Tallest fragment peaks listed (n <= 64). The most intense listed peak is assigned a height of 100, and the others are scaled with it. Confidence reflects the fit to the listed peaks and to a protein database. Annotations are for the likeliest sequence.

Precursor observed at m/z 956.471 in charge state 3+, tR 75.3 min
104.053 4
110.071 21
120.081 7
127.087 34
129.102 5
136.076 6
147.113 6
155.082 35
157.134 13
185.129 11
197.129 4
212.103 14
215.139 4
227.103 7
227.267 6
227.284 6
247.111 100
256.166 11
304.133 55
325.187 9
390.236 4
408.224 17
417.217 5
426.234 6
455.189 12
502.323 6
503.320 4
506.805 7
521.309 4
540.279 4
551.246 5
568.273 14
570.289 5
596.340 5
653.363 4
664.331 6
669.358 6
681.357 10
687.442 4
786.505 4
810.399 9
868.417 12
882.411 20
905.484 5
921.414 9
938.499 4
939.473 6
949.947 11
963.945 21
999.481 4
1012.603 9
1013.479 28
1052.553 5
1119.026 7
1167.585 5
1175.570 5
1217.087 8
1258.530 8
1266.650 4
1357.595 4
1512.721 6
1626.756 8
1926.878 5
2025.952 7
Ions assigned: {"y2+": 247.111, "y3+": 304.133, "internal-GP": 155.082, "internal-GP-CO": 127.087, "b19++": 1013.479, "H immonium": 110.071, "b18++": 963.945, "b17++": 882.411, "internal-PN": 212.103, "a2+": 157.134, "b2+": 185.129, "b3+": 256.166, "internal-PNL": 325.187, "b23-H2O++": 1217.087, "b16+": 1626.756, "b19+": 2025.952, "b21++": 1119.026, "F immonium": 120.081, "b15+": 1512.721, "internal-PNLT": 426.234, "Y immonium": 136.076, "b8+": 669.358, "b11+": 1052.553, "b18+": 1926.878, "b10+": 905.484, "b12+": 1167.585, "b22++": 1175.570, "b7+": 570.289, "internal-PNLTIG": 596.340, "y4+": 417.217, "b13+": 1266.650, "internal-VP": 197.129, "M immonium": 104.053, "internal-LT": 215.139}
Possible identities: {"ALAAGADVVHFDVMDNHYVPNLTIGPM": "high, 99%"}
Mods: none; Calculated monoisotopic mass: 2866.3782 Da; Explained intensity: 70%; Cleavages seen: 18 of 26; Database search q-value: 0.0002; Cleavage: one end was not made by the enzyme; Stretches of unproven order: A1-L2, A4-D7, V9-H10, M14-D15, P20-N21, P26-M27

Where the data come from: The digest was prepared with trypsin. Acquired with HCD fragmentation.